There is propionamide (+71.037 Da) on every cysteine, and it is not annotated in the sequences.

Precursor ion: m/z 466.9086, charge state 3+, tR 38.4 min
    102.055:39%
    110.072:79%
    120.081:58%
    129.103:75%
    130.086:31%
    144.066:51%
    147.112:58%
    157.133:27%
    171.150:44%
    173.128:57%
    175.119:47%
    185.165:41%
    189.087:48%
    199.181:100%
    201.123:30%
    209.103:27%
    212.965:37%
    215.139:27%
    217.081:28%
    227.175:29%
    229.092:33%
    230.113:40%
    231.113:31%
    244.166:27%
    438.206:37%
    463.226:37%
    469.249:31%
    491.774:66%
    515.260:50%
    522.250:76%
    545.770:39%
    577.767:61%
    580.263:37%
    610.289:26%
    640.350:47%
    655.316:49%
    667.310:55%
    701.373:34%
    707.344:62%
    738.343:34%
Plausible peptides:
- ILEPAHAPFM[Oxidation]EK 99%
Modifications: oxidation on M10; Formula: C64H99N15O18S; Calculated monoisotopic mass: 1397.7013 Da; Intensity explained: 41%; Cleavages seen: 6 of 11; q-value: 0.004; Order taken from the database: P4-A5, P8-E11
Peak assignments: 199.181 = a2, 110.072 = imm(H), 522.250 = y9^2, 129.103 = y1-18, 577.767 = y10-18^2, 147.112 = y1, 120.081 = imm(F), 667.310 = y5, 102.055 = imm(E), 438.206 = y7^2, 738.343 = y6, 130.086 = y1-17, 227.175 = b2

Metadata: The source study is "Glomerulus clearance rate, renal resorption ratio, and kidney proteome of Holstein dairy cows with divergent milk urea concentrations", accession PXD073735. The material is from Bos taurus. The sample: strain: German Holstein; material: kidney cortex and medulla; medium: total mixed ration, 15% crude protein. Protease used: trypsin. Spectra were acquired on Q Exactive HF.